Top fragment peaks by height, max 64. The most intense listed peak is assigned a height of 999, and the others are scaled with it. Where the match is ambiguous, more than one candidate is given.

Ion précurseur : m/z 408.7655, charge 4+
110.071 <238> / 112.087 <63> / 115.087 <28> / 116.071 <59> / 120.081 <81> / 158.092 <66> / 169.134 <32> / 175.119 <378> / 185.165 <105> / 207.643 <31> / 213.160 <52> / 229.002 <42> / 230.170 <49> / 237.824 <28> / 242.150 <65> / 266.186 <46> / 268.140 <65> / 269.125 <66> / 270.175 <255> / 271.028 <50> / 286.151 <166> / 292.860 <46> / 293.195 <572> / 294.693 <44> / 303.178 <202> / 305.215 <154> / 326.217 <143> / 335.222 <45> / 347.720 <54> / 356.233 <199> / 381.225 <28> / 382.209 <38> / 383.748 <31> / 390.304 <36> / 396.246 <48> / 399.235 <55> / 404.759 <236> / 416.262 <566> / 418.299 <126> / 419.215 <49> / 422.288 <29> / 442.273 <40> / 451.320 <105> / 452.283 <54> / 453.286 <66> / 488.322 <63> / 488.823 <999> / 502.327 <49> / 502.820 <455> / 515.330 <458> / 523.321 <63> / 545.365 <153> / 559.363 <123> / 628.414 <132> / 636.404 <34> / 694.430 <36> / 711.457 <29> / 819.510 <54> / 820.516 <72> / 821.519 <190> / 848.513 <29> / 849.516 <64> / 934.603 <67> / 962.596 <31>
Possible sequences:
  [TMTpro]-LHRPPVIVLQR (almost certain, 99%)
PTMs: a TMTpro tag on the N-terminus
Mass error: +0.6 ppm
Bond coverage: 9 of 10
Source protein: Serine protease HTRA1 (HTRA1, Q92743)
Location: 142-152
Taxon: Homo sapiens
Precursor neutral mass: 1631.033 Da
Labelled peaks: 416.262 = y3; 515.330 = y4; 502.820 = b6^2; 175.119 = y1; 270.175 = b4^3; 110.071 = imm. H; 404.759 = b4^2; 303.178 = y2; 356.233 = b3^2; 286.151 = y2-NH3; 305.215 = cleaved tag; 628.414 = y5; 418.299 = b1; 559.363 = b7^2; 185.165 = int(VI-CO); 453.286 = b5^2; 158.092 = y1-NH3; 242.150 = int(LQ); 112.087 = imm. R-NH3; 399.235 = y3-NH3; 347.720 = b3-NH3^2; 213.160 = int(VI); 396.246 = b4-NH3^2; 694.430 = b3-NH3; 390.304 = a1; 711.457 = b3; 237.824 = b3^3

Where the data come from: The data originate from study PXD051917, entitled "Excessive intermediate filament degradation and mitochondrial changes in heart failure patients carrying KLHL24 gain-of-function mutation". The sample was prepared from Homo sapiens. Digestion of the proteins employed trypsin. Fragmentation by HCD; spectra measured on Orbitrap Exploris 480.